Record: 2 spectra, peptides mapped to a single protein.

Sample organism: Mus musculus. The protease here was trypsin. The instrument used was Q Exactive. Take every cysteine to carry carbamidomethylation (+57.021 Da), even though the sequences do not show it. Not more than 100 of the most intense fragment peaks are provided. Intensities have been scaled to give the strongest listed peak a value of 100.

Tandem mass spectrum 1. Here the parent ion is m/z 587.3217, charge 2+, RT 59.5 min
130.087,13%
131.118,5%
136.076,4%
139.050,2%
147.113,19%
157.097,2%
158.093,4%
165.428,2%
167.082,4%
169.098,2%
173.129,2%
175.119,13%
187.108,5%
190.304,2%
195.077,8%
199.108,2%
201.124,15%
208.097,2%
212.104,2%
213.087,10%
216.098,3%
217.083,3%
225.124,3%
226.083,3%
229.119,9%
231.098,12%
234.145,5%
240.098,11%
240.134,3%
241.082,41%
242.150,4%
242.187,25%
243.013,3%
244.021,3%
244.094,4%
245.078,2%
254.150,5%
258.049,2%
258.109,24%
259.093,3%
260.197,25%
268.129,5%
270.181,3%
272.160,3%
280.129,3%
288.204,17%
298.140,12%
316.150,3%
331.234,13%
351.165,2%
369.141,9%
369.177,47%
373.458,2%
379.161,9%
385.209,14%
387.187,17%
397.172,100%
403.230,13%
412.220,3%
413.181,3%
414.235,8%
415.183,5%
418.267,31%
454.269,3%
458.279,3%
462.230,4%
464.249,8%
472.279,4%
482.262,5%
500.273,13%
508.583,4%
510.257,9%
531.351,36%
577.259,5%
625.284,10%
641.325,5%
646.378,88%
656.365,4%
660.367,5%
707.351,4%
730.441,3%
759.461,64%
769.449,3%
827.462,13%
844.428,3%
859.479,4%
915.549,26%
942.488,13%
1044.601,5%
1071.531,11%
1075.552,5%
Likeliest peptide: EEK(fo)IDLSAIK
ID confidence: 90%
Not ruled out: nothing close
Peak labels:
147.113 → y1
260.197 → y2
331.234 → y3
418.267 → y4
531.351 → y5
646.378 → y6
759.461 → y7
915.549 → y8
458.279 → y8^2
1044.601 → y9
259.093 → b2
415.183 → b3
130.087 → y1-17
242.187 → y2-18
241.082 → b2-18
397.172 → b3-18
510.257 → b4-18
625.284 → b5-18
231.098 → a2
387.187 → a3
173.129 → internal LS-28
201.124 → internal LS
229.119 → internal ID
254.150 → internal LSA-18
270.181 → internal K(fo)I
272.160 → internal LSA
298.140 → internal DLS-18
316.150 → internal DLS
385.209 → internal K(fo)ID

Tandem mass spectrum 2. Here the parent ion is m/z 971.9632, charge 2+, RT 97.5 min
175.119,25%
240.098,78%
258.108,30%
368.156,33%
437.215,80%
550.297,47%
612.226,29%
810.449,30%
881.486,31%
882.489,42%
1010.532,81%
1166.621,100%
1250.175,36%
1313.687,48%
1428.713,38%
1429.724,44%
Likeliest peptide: EQQEDFK(fo)EAFLLFDR
ID confidence: 90%
Not ruled out: nothing close
Peak labels:
175.119 → y1
437.215 → y3
550.297 → y4
810.449 → y6
881.486 → y7
1010.532 → y8
1166.621 → y9
1313.687 → y10
1428.713 → y11
258.108 → b2
240.098 → b2-18
368.156 → b3-18
612.226 → b5-18
1429.724 → y11 iso1

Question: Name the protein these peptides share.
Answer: Myosin light chain 1/3, skeletal muscle isoform (Myl1, P05977).

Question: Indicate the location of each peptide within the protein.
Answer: EEKIDLSAIK (29-38), EQQEDFKEAFLLFDR (44-58).

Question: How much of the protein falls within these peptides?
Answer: 25 out of 188 residues (13%).